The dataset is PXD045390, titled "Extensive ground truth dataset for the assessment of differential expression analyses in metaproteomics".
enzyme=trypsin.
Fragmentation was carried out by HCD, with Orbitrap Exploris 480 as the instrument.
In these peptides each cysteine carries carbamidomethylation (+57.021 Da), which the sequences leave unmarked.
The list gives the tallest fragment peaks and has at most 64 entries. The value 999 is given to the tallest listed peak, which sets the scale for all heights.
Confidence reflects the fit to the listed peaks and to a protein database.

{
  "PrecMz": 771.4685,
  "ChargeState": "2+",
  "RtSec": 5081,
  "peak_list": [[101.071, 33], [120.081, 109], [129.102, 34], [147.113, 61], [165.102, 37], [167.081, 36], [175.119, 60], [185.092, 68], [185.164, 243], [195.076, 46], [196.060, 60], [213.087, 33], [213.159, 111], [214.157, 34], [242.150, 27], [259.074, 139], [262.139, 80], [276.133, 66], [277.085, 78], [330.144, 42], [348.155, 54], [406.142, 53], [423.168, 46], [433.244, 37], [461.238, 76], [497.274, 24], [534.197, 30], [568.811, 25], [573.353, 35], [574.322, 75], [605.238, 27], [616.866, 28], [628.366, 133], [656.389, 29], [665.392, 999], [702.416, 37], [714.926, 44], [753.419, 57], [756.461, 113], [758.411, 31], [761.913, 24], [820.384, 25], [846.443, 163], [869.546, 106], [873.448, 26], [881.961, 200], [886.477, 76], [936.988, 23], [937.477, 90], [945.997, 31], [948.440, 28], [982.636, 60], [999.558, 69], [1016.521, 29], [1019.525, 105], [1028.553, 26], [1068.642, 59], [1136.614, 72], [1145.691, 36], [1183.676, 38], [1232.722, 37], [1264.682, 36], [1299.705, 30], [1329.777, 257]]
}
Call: IVPSYLLKPVAVDK (high)
Modified residues: none
Chemical formula: C74H124N16O19
Monoisotopic mass: 1540.9229 Da
Error: -0.3 ppm
Share of listed intensity explained: 56%
Order taken from the database: P9-V12
Annotation: y1 +K at 147.113; y2 +D at 262.139; y6 at 628.366; y7 +K at 756.461; y8 +L at 869.546; y9 +L at 982.636; y10 +Y at 1145.691; y10++ at 573.353; y11 +S at 1232.722; y11++ at 616.866; y12 +P at 1329.777; y12++ at 665.392; y13++ +V at 714.926; b2 +IV at 213.159; y1-H2O at 129.102; y12-H2O++ at 656.389; a2 at 185.164; internal PS-H2O at 167.081; internal PS at 185.092; internal PSY-H2O at 330.144; internal PSY at 348.155; internal PSYL at 461.238; internal PSYLL at 574.322; internal PSYLLK at 702.416
Probably mixed in: EM(ox)FQAGELQQHLQENGIAVR [z=3] - y1 at 175.119; b2 at 277.085; y7 at 758.411; y8 at 886.477; y9 at 999.558; y10 at 1136.614; y11 at 1264.682